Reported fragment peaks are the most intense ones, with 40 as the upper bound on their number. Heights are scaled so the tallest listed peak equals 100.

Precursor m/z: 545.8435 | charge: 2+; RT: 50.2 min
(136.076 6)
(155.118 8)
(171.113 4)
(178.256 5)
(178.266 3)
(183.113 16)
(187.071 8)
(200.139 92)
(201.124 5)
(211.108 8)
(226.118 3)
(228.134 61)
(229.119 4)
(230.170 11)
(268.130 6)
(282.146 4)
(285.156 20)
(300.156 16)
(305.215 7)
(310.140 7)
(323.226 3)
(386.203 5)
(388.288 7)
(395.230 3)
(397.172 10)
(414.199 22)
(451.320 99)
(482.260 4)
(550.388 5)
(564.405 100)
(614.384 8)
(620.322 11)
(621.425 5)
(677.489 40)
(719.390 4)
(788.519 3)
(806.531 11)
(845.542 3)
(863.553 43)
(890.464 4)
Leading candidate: NLGEILK(+304.21)
Confidence: possible
Other contenders: NLGEIIK(+304.21) [possible]
I/L variants: identical fragment masses.
Neutral mass: 1089.672 Da
Fragment ions, assuming the first: int. LG = 171.113, int. GE = 187.071, a2 = 200.139, b2-NH3 = 211.108, b2 = 228.134, b3-NH3 = 268.130, int. LGE-H2O = 282.146, b3 = 285.156, int. LGE = 300.156, tag ion = 305.215, a4 = 386.203, b4-NH3 = 397.172, b4 = 414.199, y1 = 451.320, y2 = 564.405, y3 = 677.489, y4-H2O = 788.519, y4 = 806.531, y5-H2O = 845.542, y5 = 863.553

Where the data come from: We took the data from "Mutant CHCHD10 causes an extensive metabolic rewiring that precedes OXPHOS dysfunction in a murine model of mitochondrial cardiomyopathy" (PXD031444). The sample is from Mus musculus. Sample details: material: heart. Proteins were cut into peptides with trypsin. Acquisition details: instrument Orbitrap Fusion Lumos, fragmentation HCD.